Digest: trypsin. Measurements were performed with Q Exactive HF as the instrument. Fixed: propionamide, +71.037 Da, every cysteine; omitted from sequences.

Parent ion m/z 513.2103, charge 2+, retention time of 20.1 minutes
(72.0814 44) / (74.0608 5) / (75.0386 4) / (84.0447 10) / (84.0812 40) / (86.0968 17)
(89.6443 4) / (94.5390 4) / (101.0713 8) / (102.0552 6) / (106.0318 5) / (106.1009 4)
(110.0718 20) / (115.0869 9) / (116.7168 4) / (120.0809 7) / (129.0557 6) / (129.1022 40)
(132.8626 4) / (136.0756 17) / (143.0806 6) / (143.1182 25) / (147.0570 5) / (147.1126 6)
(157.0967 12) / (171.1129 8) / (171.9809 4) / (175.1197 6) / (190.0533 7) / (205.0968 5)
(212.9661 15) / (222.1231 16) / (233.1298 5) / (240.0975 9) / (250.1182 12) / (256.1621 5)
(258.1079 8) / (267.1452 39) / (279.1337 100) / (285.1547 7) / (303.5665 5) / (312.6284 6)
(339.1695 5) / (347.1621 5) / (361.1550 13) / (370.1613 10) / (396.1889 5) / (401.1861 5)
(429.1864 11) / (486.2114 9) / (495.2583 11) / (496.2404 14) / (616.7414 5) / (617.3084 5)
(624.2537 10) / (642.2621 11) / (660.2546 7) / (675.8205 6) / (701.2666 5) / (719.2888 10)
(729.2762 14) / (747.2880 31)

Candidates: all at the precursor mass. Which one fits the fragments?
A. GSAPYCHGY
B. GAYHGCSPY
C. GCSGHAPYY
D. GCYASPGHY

B, peptide GAYHGCSPY. b and y ions matched to peaks: 0 for A, 5 for B, 0 for C and 0 for D.

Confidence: high, 95%
Fragment annotation: 279.1337 -> y2, 429.1864 -> b4, 486.2114 -> b5, 660.2546 -> b6, 747.2880 -> b7, 729.2762 -> b7-H2O, 101.0713 -> a2, 719.2888 -> a7, 110.0718 -> imm(H), 136.0756 -> imm(Y)